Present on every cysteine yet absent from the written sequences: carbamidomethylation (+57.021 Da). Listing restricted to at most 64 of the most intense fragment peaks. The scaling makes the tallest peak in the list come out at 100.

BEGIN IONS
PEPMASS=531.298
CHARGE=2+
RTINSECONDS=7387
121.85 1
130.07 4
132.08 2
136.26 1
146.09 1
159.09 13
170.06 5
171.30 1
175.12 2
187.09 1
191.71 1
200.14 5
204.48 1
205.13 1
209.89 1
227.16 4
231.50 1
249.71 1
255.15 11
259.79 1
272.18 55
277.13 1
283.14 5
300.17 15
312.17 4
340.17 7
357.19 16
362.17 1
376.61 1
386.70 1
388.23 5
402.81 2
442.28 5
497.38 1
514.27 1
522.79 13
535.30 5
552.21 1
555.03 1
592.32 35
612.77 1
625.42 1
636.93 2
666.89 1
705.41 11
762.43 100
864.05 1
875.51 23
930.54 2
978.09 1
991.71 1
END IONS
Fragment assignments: y1 (175.12) | y4 (388.23) | y5 (535.30) | y6 (592.32) | y7 (705.41) | y8 (762.43) | y9 (875.51) | b2 (300.17) | b3 (357.19) | a2 (272.18) | parent-NH3++ (522.79) | immonium W (159.09)
Shortlist:
1. WLGIGFGVGR | near certain
Molecular formula: C51H76N14O11 | Calculated mass: 1060.5818 Da | Share of listed intensity explained: 76% | From protein: MICOS complex subunit MIC10 (MIC10, Q96VH5) | Position in protein: 68-77 | Species: Saccharomyces cerevisiae | Observed mass: 1060.581 Da | Termini: one end was not made by the enzyme | Order not fixed by the main ion series: G7-G9

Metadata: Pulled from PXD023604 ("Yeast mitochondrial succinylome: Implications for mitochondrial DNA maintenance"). Sample species: Saccharomyces cerevisiae. Experimental condition: material: mitochondria (mitoplasts); genotype: wild type; extract: anti-succinyllysine enrichment. Digested with trypsin. Recorded with HCD fragmentation (instrument: LTQ Orbitrap Elite).